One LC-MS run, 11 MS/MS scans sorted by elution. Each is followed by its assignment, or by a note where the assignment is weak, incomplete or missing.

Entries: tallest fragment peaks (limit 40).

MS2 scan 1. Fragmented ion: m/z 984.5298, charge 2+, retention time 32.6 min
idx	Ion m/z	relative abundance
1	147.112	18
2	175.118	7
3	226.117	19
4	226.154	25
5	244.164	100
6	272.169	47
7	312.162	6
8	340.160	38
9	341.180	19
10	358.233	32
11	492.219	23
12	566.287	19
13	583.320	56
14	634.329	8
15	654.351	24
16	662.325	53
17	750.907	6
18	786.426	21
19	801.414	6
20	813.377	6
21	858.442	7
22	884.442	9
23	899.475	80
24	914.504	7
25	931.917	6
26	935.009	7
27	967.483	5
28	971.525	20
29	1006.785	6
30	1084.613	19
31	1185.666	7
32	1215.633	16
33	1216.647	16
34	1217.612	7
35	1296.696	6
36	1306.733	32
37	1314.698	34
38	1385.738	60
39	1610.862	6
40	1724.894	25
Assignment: not identified

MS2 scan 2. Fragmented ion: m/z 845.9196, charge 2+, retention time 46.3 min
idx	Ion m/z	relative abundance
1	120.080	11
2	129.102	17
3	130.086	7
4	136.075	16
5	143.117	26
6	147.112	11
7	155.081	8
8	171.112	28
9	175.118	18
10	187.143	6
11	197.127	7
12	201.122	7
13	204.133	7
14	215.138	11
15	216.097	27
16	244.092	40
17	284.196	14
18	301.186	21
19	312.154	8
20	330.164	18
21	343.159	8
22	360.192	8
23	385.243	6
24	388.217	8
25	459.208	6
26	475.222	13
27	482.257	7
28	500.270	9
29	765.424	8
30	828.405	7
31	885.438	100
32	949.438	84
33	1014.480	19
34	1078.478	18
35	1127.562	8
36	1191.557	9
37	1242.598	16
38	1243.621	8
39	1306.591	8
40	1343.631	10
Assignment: AVLTDLEPGTM(ox)D(cam)SIR
Assignment confidence: 40%
Lower-ranked matches: AVLTDLEP(ox)GTMD(cam)SIR (30%); none of these (30%)
Interpreted peaks, assuming the first: 175.12 is y1, 949.44 is y8, 475.22 is y8²⁺, 1078.48 is y9, 1191.56 is y10, 1306.59 is y11, 171.11 is b2, 284.20 is b3, 385.24 is b4, 500.27 is b5, 885.44 is y8-CH4SO, 1014.48 is y9-CH4SO, 1127.56 is y10-CH4SO, 1242.60 is y11-CH4SO, 1343.63 is y12-CH4SO, 482.26 is b5-H2O, 143.12 is a2, 312.15 is LTD-H2O internal, 330.16 is LTD internal, 459.21 is TDLE internal

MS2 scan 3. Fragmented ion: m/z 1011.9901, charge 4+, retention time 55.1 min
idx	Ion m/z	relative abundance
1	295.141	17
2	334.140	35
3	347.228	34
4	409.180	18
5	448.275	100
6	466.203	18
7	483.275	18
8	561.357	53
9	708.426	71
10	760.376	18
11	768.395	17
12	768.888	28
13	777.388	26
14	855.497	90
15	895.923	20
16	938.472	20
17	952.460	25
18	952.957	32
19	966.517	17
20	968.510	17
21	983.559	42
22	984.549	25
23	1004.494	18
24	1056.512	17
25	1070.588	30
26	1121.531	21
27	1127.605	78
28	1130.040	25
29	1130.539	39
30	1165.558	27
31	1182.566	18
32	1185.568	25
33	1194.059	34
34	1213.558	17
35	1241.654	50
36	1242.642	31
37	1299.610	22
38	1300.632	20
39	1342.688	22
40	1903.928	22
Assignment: not identified

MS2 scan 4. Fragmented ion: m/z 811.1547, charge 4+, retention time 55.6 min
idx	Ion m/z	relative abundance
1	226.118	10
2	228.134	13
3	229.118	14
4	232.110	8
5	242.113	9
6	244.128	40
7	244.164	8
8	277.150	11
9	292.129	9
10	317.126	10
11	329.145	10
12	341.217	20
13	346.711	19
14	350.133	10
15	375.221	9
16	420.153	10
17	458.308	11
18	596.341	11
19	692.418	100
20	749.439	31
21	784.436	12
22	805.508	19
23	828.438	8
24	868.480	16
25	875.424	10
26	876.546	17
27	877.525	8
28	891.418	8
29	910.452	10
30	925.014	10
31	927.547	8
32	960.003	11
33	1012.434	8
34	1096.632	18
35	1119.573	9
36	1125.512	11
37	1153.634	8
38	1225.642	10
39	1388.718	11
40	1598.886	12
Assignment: TTGC(cam)VLDSGDGVSH(cam)TVPIYEGYALPHAVIR
Assignment confidence: 15%
Lower-ranked matches: TTGC(cam)VLD(cam)SGDGVSHTVPIYEGYALPHAVIR (5%); TTGC(cam)VLDSGD(cam)GVSHTVPIYEGYALPHAVIR (5%); none of these (75%)
Interpreted peaks, assuming the first: 458.31 is y4, 692.42 is y6, 346.71 is y6²⁺, 805.51 is y7, 876.55 is y8, 1096.63 is y10, 1388.72 is y12, 1598.89 is y14, 420.15 is b4, 242.11 is b3-H2O, 226.12 is GVS-H2O internal, 244.13 is GVS internal, 292.13 is GYA internal, 317.13 is GC(cam)V internal, 329.15 is GDGV internal, 350.13 is YEG internal

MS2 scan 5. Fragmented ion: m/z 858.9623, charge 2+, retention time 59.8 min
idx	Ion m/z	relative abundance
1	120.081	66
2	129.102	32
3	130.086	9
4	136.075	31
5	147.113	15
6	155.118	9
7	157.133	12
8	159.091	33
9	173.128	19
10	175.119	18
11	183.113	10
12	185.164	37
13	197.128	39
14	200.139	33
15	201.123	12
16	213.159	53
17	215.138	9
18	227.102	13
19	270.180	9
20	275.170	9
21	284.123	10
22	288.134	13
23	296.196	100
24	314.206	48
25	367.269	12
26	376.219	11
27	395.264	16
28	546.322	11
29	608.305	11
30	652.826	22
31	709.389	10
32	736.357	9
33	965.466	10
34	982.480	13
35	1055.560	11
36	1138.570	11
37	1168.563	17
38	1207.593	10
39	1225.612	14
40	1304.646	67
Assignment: VLTVPELTQQAFD(cam)AK
Assignment confidence: 70%
Lower-ranked matches: none of these (30%)
Interpreted peaks: 147.11 is y1, 608.31 is y5, 736.36 is y6, 965.47 is y8, 1207.59 is y10, 1304.65 is y11, 652.83 is y11²⁺, 213.16 is b2, 314.21 is b3, 129.10 is y1-H2O, 130.09 is y1-NH3, 200.14 is y2-H2O, 201.12 is y2-NH3, 296.20 is b3-H2O, 395.26 is b4-H2O, 185.16 is a2, 197.13 is VP internal, 215.14 is LT internal, 227.10 is PE internal, 120.08 is imm. F

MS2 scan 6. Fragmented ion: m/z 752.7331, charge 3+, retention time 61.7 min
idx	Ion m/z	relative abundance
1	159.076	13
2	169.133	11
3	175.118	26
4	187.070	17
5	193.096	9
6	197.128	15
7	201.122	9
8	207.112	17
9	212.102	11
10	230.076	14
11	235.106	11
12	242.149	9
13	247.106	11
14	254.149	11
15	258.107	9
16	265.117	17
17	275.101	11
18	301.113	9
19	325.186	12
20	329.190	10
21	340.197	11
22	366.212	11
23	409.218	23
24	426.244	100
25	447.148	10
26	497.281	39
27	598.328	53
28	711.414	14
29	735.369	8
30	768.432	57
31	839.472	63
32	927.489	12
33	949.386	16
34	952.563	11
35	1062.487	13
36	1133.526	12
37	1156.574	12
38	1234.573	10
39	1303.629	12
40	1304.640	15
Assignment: EYGDPNKPVVGFIAGLTAPPGR picked at isotope +1
Assignment confidence: 90%
Lower-ranked matches: none close
Calculated mass: 2254.1746 Da
Interpreted peaks: 175.12 is y1, 329.19 is y3, 426.24 is y4, 497.28 is y5, 598.33 is y6, 711.41 is y7, 768.43 is y8, 839.47 is y9, 952.56 is y10, 1303.63 is b12, 409.22 is y4-NH3, 275.10 is b2-H2O, 447.15 is b4-H2O, 735.37 is b14-H2O²⁺, 265.12 is a2, 169.13 is PV-CO internal, 197.13 is PV internal, 212.10 is PN internal, 242.15 is IAG internal, 340.20 is PNK internal, 1304.64 is b12 M+1

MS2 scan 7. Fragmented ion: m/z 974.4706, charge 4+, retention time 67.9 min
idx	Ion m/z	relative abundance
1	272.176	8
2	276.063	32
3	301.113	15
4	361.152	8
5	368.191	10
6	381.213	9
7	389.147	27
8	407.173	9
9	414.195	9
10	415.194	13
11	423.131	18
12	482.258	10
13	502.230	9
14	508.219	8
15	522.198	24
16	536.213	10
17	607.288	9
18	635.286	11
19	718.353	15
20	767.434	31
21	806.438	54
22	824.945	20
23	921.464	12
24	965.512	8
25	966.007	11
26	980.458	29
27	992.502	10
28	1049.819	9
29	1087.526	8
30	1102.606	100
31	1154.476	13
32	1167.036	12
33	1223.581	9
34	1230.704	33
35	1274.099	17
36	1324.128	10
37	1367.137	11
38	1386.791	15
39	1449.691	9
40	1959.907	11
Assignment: VFC(cam)DILGQDLSVTLNC(cam)VPKDDFNGGHADPNLTYAK picked at isotope +1
Assignment confidence: 90%
Lower-ranked matches: none close
Calculated mass: 3892.8400 Da
Interpreted peaks: 381.21 is y3, 482.26 is y4, 806.44 is y7, 921.46 is y8, 992.50 is y9, 1959.91 is y18, 980.46 is y18²⁺, 1167.04 is y21²⁺, 1223.58 is y22²⁺, 1274.10 is y23²⁺, 1367.14 is y25²⁺, 407.17 is b3, 522.20 is b4, 635.29 is b5, 607.29 is a5, 301.11 is GQD internal, 389.15 is C(cam)DI internal, 414.20 is LGQD internal, 423.13 is FC(cam)D internal, 502.23 is C(cam)DIL internal, 536.21 is FC(cam)DI internal

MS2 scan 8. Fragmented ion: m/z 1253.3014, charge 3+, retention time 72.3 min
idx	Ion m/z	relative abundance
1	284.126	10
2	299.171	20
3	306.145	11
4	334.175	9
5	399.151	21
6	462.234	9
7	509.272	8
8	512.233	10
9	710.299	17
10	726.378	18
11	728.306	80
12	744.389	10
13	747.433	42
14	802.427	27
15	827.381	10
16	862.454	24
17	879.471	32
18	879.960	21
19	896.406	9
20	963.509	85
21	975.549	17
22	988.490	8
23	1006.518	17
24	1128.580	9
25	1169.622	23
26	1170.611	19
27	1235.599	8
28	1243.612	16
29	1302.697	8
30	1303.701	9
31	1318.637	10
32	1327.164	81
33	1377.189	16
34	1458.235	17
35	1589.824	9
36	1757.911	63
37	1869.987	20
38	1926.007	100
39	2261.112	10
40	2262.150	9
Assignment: GSITSVQAVYVPADDLTDPAPATTFAH(cam)LDATTVLSR
Assignment confidence: 40%
Lower-ranked matches: none of these (60%)
Interpreted peaks: 747.43 is y7, 862.45 is y8, 975.55 is y9, 1169.62 is y10, 1589.82 is y14, 1757.91 is y16, 879.47 is y16²⁺, 1926.01 is y18, 963.51 is y18²⁺, 1327.16 is y25²⁺, 1458.24 is y27²⁺, 744.39 is b8, 1006.52 is b10, 1318.64 is y25-NH3²⁺, 726.38 is b8-H2O, 988.49 is b10-H2O, 284.13 is PAD internal, 299.17 is VQA internal, 334.18 is AVY internal, 399.15 is PADD internal, 462.23 is QAVY internal, 512.23 is PADDL internal

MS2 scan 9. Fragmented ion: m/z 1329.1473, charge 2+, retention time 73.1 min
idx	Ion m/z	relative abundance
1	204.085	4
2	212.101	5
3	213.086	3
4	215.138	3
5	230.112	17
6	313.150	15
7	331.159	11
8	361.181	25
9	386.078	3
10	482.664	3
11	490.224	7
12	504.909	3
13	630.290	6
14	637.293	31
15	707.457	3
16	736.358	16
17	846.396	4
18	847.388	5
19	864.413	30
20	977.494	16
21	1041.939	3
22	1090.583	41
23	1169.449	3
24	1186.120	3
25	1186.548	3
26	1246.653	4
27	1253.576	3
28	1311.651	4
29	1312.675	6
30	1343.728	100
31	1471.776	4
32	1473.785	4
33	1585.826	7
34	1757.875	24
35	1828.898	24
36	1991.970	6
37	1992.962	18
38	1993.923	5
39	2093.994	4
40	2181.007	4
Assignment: TQTFSTYAD(cam)NQPGVLIQVFEGER
Assignment confidence: 90%
Lower-ranked matches: none close
Calculated mass: 2656.2769 Da
Interpreted peaks: 361.18 is y3, 490.22 is y4, 637.29 is y5, 736.36 is y6, 864.41 is y7, 977.49 is y8, 1090.58 is y9, 1343.73 is y12, 1471.78 is y13, 1585.83 is y14, 1757.88 is y15, 1828.90 is y16, 1991.97 is y17, 230.11 is b2, 331.16 is b3, 847.39 is y7-NH3, 212.10 is b2-H2O, 213.09 is b2-NH3, 313.15 is b3-H2O

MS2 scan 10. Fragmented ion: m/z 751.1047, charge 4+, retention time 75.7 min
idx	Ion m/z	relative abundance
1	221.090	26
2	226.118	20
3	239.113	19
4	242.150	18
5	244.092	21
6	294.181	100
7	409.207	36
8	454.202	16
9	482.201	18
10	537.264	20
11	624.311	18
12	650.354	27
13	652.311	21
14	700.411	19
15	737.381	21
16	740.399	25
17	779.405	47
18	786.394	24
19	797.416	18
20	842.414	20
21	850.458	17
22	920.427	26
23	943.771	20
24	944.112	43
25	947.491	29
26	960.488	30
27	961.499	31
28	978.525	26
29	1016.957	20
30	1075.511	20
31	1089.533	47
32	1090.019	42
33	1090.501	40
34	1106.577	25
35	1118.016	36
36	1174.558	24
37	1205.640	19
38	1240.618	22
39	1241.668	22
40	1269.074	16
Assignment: ATAGDTHLGGEDFD(cam)NRLVDYFLQDFK
Assignment confidence: 10%
Lower-ranked matches: ATAGDTHLGGED(cam)FDNRLVDYFLQDFK (10%); ATAGDTHLGGE(cam)DFDNRLVDYFLQDFK (10%); none of these (70%)
Interpreted peaks, assuming the first: 294.18 is y2, 409.21 is y3, 537.26 is y4, 650.35 is y5, 797.42 is y6, 960.49 is y7, 1075.51 is y8, 779.41 is y12²⁺, 1118.02 is y18²⁺, 943.77 is y24³⁺, 226.12 is b3-H2O, 244.09 is AGD internal, 944.11 is y24³⁺ M+1, 961.50 is y7 M+1

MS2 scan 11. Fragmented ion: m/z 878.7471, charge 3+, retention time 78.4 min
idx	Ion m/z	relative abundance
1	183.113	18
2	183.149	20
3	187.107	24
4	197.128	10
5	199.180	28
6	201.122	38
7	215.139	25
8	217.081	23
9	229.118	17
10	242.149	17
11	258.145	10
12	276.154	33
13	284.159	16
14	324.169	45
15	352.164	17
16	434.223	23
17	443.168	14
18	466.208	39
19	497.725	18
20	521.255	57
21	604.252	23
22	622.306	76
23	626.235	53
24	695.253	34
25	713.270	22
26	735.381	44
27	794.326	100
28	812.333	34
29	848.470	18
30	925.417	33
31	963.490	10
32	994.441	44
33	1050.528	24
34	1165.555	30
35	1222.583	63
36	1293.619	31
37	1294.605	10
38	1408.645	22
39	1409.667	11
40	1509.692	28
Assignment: (cam)-FFNC(cam)SVLSITDAGDSDILTSGTKE
Assignment confidence: 75%
Lower-ranked matches: none of these (25%)
Interpreted peaks: 276.15 is y2, 434.22 is y4, 521.26 is y5, 622.31 is y6, 735.38 is y7, 848.47 is y8, 963.49 is y9, 1050.53 is y10, 1165.56 is y11, 1222.58 is y12, 1293.62 is y13, 1408.65 is y14, 1509.69 is y15, 352.16 is b2, 466.21 is b3, 626.24 is b4, 713.27 is b5, 812.33 is b6, 925.42 is b7, 258.15 is y2-H2O, 695.25 is b5-H2O, 794.33 is b6-H2O, 994.44 is b8-H2O, 324.17 is a2, 183.11 is LS-H2O internal, 187.11 is SV internal, 197.13 is IT-H2O internal, 201.12 is LS internal, 215.14 is IT internal, 217.08 is TD internal, 229.12 is DI internal

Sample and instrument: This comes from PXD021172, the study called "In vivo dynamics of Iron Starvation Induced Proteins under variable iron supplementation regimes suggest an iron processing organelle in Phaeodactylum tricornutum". Origin (species): Phaeodactylum tricornutum. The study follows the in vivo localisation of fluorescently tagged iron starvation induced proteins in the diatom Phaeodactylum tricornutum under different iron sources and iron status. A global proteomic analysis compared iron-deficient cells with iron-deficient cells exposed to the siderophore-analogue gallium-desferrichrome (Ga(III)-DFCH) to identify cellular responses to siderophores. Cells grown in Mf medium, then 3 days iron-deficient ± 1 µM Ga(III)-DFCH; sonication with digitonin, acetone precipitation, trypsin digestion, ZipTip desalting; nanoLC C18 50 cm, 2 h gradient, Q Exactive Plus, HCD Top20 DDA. The sample: material: cells. Proteins were digested with trypsin. These spectra were measured on Q Exactive Plus.